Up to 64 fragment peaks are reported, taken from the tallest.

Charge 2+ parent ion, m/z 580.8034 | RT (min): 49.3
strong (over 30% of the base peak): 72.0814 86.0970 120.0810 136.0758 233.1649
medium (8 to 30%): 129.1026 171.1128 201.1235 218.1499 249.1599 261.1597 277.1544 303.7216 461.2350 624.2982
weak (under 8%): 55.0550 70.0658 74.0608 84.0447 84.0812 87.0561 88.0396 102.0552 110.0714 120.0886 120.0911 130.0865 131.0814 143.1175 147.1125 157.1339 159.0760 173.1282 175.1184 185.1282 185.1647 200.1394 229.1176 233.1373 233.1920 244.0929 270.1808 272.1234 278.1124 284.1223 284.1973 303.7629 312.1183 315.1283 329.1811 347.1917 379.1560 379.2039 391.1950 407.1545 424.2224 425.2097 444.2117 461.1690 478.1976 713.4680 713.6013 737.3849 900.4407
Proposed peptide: FLYLYNEAK
Confidence: 99%
Mass error: +0.8 ppm; Intensity explained: 73%; Bond coverage: 7 of 8; From protein: DUF2508 family protein (FTRO_0070830, A0A3F3HGC7); Organism: Fructobacillus tropaeoli; Observed mass: 1159.592 Da; Order not fixed by the main ion series: F1-L2
Fragment assignments: [(84.0447, "imm. E-H2O"), (84.0812, "imm. K-NH3"), (86.0970, "imm. L/I"), (87.0561, "imm. N"), (102.0552, "imm. E"), (120.0810, "imm. F"), (129.1026, "y1-H2O"), (130.0865, "y1-NH3"), (136.0758, "imm. Y"), (147.1125, "y1"), (200.1394, "y2-H2O"), (201.1235, "y2-NH3"), (218.1499, "y2"), (233.1649, "a2"), (244.0929, "int(NE)"), (249.1599, "int(LY-CO)"), (261.1597, "b2"), (277.1544, "int(LY)"), (278.1124, "int(YN)"), (315.1283, "int(NEA)"), (329.1811, "y3-H2O"), (347.1917, "y3"), (391.1950, "int(LYN)"), (407.1545, "int(YNE)"), (424.2224, "b3"), (444.2117, "y4-NH3"), (461.2350, "y4"), (624.2982, "y5"), (737.3849, "y6"), (900.4407, "y7")]

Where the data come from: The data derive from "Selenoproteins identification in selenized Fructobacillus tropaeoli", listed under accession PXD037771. The sample under study is from Fructobacillus tropaeoli. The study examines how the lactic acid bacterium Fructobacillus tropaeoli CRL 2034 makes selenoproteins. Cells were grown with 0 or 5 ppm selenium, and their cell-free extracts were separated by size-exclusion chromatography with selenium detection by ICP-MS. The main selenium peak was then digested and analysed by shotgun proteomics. The enzyme used for digestion was trypsin. The instrument was Q Exactive HF, and the fragmentation method was HCD.